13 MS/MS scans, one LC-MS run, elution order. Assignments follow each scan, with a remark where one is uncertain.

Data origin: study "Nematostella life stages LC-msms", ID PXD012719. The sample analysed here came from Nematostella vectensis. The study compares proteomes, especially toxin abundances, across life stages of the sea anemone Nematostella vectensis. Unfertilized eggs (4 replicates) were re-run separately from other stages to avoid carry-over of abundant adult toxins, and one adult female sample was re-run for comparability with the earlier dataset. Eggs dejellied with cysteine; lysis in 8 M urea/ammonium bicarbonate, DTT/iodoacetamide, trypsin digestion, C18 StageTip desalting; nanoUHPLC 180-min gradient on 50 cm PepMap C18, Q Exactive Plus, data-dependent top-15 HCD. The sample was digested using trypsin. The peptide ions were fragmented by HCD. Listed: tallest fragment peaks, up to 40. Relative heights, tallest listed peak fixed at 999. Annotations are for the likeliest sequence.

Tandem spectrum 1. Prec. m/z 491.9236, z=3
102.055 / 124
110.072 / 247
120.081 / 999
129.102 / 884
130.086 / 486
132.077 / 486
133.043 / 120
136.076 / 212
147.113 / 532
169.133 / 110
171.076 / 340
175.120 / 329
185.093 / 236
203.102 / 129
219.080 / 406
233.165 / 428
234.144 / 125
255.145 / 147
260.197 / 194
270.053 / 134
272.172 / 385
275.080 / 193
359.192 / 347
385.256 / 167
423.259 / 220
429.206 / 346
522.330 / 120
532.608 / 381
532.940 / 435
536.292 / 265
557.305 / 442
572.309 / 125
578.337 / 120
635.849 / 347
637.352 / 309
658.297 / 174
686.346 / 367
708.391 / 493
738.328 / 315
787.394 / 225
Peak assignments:
ion	m/z
y1	175.120
y2	272.172
y3	385.256
y4	557.305
y5	686.346
y6	787.394
y2-NH3	255.145
Imm-E	102.055
What it could be:
* TKQDLTTED[+57.0215]IPR (70%)
Precursor neutral mass: 1472.749 Da

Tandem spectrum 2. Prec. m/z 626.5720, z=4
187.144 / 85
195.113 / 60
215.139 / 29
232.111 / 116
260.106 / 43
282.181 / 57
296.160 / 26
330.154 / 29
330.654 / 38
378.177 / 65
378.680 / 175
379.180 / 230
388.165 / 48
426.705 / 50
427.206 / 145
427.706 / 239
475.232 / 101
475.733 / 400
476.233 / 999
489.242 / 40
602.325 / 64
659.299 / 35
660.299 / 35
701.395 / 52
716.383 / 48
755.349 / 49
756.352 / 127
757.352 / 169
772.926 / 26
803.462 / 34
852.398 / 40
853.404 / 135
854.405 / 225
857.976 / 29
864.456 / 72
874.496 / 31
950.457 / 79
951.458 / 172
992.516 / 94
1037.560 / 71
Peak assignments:
ion	m/z
y12(2+)	716.383
y13(2+)	772.926
y15(2+)	857.976
What it could be:
* QAGAC[+57.0215]NNAGLIYQSGIEQTHIKK isolated at M+2 (60%)
Precursor neutral mass: 2502.259 Da (M+2 peak)

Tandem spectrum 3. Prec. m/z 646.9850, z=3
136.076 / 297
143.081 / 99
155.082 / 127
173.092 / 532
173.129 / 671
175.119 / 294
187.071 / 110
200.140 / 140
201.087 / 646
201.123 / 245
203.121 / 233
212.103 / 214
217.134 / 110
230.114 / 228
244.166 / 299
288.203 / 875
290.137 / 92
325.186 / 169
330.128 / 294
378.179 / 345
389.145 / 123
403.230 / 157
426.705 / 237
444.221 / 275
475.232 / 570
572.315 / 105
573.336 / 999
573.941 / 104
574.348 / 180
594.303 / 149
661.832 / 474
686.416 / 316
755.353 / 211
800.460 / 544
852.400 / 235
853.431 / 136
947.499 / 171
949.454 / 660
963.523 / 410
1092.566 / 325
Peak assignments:
ion	m/z
y1	175.119
y4	444.221
y5	572.315
y8	947.499
y11(2+)	661.832
b2	201.123
a2	173.129
What it could be:
* SIQTGEPFMFEVKPGDR isolated at M+1 (90%)
PTMs: none
Matched intensity: 18%
Species: Nematostella vectensis
Precursor neutral mass: 1937.933 Da (M+1 peak)

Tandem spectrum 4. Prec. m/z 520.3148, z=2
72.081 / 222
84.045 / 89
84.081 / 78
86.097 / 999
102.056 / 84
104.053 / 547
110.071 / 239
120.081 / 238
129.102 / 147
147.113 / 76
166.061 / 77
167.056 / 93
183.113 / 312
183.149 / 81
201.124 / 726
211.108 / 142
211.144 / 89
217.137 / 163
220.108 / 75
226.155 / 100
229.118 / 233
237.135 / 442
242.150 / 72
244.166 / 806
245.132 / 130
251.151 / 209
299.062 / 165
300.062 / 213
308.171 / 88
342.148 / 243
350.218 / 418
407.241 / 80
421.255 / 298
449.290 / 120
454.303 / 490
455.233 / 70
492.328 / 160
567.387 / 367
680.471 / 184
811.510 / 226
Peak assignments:
ion	m/z
y1	147.113
y2	244.166
y4	454.303
y5	567.387
y6	680.471
y7	811.510
b2	229.118
y1-H2O	129.102
y2-H2O	226.155
b2-H2O	211.108
b3-H2O	342.148
b4-H2O	455.233
a1	102.056
a2	201.124
int LP-CO	183.149
int LP	211.144
int ML-CO	217.137
int ML	245.132
Imm-V	72.081
Imm-E-H2O	84.045
Imm-K-NH3	84.081
Imm-L/I	86.097
Imm-M	104.053
What it could be:
* EVMLLPLPK (99%)
PTMs: none
Matched intensity: 66%
Precursor neutral mass: 1038.615 Da

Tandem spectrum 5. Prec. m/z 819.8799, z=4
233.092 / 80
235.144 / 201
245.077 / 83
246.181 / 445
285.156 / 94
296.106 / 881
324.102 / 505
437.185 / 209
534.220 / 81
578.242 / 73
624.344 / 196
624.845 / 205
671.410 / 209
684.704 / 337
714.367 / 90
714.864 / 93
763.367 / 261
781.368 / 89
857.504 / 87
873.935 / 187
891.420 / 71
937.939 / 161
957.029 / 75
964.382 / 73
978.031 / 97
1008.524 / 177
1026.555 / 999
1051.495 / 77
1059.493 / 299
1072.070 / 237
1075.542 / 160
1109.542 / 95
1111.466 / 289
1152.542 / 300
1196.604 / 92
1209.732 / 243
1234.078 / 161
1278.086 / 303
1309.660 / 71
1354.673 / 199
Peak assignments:
ion	m/z
y2	246.181
y8	891.420
y13(2+)	781.368
y18(2+)	1059.493
y20(2+)	1152.542
y21(2+)	1234.078
b2	324.102
b3	437.185
a2	296.106
int IGN	285.156
What it could be:
* C[+57.0215]YIGNLSYSVDEQALEEKFHGC[+57.0215]DVVDVK isolated at M+2 (55%)
* C[+57.0215]YIGN[+0.9840]LSYSVDEQALEEKFHGC[+57.0215]DVVDVK isolated at M+1 (35%)
Precursor neutral mass: 3275.490 Da (M+2 peak)

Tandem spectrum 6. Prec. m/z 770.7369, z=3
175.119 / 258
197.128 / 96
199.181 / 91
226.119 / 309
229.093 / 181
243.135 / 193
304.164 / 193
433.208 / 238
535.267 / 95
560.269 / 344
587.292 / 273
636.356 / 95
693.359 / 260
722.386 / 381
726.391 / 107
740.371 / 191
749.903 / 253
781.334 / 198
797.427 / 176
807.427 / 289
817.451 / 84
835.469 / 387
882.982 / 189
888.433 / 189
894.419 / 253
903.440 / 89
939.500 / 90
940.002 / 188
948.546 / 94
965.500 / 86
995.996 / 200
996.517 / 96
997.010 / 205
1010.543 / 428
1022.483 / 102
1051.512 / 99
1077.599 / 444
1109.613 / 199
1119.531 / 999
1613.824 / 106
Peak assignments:
ion	m/z
y1	175.119
y4	535.267
y6	781.334
y7	894.419
y8	1022.483
y9	1119.531
y9(2+)	560.269
b6	722.386
b7	835.469
b8	948.546
b9	1077.599
b7-H2O	817.451
int PQ	226.119
int LE	243.135
What it could be:
* HTQLLEILEIPQLMDTC[+57.0215]VR isolated at M+1 (99%)
PTMs: carbamidomethylation on C17
Matched intensity: 47%
Species: Nematostella vectensis
Precursor neutral mass: 2309.189 Da (M+1 peak)

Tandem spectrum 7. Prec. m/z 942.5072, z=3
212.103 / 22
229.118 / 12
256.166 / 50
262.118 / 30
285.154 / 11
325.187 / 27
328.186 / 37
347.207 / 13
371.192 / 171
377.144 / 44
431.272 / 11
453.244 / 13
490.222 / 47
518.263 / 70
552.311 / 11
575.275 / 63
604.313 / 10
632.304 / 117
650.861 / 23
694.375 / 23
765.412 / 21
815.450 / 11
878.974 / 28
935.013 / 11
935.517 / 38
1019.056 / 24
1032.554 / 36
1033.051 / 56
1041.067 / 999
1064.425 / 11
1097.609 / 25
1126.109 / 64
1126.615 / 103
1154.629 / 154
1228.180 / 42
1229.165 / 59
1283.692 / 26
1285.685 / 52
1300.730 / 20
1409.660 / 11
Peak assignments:
ion	m/z
y11(2+)	650.861
y13(2+)	765.412
y15(2+)	878.974
y16(2+)	935.517
y18(2+)	1041.067
y19(2+)	1097.609
y20(2+)	1126.109
y21(2+)	1154.629
y23(2+)	1285.685
b2	256.166
b3	371.192
b4	518.263
b5	575.275
b6	632.304
y11-NH3	1283.692
y18-NH3(2+)	1032.554
a6	604.313
int PN	212.103
int LD	229.118
int NF	262.118
int IPN	325.187
int DFGG	377.144
int PNLQ	453.244
int PNLQV	552.311
y18-NH3(2+) M+1	1033.051
y20(2+) M+1	1126.615
What it could be:
* [+43.0058]-VLDFGGIPNLQVTQPITATQNFRPR (40%)
Precursor neutral mass: 2824.500 Da

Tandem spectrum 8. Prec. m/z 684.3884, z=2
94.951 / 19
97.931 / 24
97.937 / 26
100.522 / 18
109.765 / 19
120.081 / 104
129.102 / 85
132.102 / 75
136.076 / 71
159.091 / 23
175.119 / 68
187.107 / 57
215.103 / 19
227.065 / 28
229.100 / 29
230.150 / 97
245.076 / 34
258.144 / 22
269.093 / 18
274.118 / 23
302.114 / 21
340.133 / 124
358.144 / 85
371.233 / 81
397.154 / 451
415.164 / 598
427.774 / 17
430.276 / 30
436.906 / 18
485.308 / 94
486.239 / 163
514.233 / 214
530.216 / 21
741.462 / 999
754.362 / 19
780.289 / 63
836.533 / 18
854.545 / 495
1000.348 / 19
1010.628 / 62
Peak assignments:
ion	m/z
y1	175.119
y4	430.276
y7	741.462
y7(2+)	371.233
y8	854.545
y8(2+)	427.774
y10	1010.628
b3	358.144
b4	415.164
b5	514.233
y8-H2O	836.533
b3-H2O	340.133
b4-H2O	397.154
a2	229.100
a5	486.239
int TGV	258.144
What it could be:
* C[+39.9949]ITGVLPTLAALR (70%)
Precursor neutral mass: 1366.762 Da

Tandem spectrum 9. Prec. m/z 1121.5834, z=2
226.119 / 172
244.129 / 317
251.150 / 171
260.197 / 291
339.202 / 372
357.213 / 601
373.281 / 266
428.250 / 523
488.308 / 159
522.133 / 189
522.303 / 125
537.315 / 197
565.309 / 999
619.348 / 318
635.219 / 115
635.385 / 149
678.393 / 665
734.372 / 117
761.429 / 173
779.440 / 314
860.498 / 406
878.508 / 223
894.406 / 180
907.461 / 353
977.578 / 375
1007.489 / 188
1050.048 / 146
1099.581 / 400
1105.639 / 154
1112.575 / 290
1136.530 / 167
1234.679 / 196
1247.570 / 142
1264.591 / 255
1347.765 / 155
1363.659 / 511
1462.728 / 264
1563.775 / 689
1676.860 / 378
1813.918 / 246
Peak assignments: no assignments
What it could be: no reliable match
Precursor neutral mass: 2241.152 Da

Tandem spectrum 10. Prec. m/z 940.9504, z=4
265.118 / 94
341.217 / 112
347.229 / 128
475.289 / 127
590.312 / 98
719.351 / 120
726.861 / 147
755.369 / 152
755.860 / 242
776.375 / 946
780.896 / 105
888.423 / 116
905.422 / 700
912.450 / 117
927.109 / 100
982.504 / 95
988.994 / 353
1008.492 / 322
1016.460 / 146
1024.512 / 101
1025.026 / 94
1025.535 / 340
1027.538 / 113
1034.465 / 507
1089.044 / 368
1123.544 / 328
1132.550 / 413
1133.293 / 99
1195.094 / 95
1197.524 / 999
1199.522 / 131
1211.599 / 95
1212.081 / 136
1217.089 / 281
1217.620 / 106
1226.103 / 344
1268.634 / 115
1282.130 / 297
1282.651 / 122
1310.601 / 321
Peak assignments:
ion	m/z
y3	347.229
y4	475.289
y5	590.312
y6	719.351
y7	776.375
y8	905.422
y9	1034.465
y10	1197.524
y11	1310.601
b16(2+)	988.994
b17(2+)	1024.512
b18(2+)	1089.044
b19(2+)	1132.550
b19(3+)	755.369
b21(2+)	1282.130
y9-H2O	1016.460
b19-H2O(2+)	1123.544
b20-NH3(2+)	1217.089
What it could be:
* FIEEQDRDKFVLLLDDAESWIYEEGEDQSIK isolated at M+1 (90%)
PTMs: none
Matched intensity: 66%
Species: Nematostella vectensis
Precursor neutral mass: 3759.772 Da (M+1 peak)

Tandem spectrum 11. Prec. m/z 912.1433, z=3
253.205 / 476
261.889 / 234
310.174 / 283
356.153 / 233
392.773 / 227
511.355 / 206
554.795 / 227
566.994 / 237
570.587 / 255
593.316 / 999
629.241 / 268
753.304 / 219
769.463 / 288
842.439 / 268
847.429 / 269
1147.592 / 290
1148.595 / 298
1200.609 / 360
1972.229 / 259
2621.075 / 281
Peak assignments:
ion	m/z
y2	310.174
y8	842.439
y11	1200.609
b7	847.429
b11(2+)	593.316
What it could be:
* SQQDKLFPGLALAYATWFAASGVYK isolated at M+2 (60%)
Precursor neutral mass: 2733.408 Da (M+2 peak)

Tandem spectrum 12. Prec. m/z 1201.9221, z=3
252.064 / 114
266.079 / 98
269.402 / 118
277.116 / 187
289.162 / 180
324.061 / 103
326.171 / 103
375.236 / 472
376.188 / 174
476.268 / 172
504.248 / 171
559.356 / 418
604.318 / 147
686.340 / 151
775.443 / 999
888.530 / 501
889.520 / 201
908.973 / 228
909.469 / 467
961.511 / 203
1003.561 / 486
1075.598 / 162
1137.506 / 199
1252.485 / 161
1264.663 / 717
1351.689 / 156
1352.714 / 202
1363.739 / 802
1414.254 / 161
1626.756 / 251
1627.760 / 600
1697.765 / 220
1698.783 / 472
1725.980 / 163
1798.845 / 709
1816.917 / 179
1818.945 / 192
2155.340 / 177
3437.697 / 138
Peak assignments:
ion	m/z
y2	289.162
y6	775.443
y7	888.530
y8	1003.561
y10	1264.663
y11	1363.739
b10	1252.485
int PDI	326.171
int EFV	376.188
int EFVQ	504.248
What it could be:
* AWSEFVQEC[+57.0215]DPDIITGYNIVNFDLPYLLNR isolated at M+2 (60%)
Precursor neutral mass: 3602.744 Da (M+2 peak)

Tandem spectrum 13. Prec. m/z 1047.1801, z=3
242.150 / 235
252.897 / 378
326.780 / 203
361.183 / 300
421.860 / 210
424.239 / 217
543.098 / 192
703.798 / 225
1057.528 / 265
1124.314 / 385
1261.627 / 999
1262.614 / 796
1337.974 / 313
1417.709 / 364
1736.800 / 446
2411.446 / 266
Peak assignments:
ion	m/z
y3	361.183
y9	1057.528
y11	1261.627
y13	1417.709
b2	242.150
What it could be:
* IQEAASSDSASDLIGQFGVGFYSSFLVADR isolated at M+2 (60%)
Precursor neutral mass: 3138.518 Da (M+2 peak)